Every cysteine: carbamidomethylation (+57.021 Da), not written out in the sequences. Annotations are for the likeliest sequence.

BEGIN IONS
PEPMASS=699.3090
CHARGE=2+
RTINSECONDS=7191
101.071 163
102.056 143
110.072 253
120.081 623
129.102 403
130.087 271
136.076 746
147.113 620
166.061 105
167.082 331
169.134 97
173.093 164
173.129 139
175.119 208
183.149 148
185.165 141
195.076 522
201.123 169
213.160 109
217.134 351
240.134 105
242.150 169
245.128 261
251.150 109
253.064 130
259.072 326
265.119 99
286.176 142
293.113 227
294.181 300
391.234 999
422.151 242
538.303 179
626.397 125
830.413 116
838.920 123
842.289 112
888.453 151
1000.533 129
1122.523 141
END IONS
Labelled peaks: y1 147.113, y2 294.181, y3 391.234, y4 538.303, y6 830.413, y8 1122.523, y1-H2O 129.102, y1-NH3 130.087, b2-NH3 259.072, a1 101.071, internal FP-CO 217.134, internal FP 245.128, internal YE-CO 265.119, internal YE 293.113, E immonium 102.056, F immonium 120.081, Y immonium 136.076
Putative IDs:
  QM[Oxidation]YEEYFPFK	0.99
Mods: oxidation on M2
Chemical formula: C67H88N12O19S
Calculated monoisotopic mass: 1396.6009 Da
Error: +1.8 ppm
Bond coverage: 6 of 9
Protein match: Peptidase M3A/M3B catalytic domain-containing protein (eelo-2, O62512)
Location: 657-666
Taxon: Caenorhabditis elegans
Observed mass: 1396.603 Da

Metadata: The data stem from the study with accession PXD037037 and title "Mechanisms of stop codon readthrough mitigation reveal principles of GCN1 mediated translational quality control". The study's record names Caenorhabditis elegans and Homo sapiens. Proteolytic enzyme: trypsin. Spectra from Q Exactive HF, fragmentation method HCD.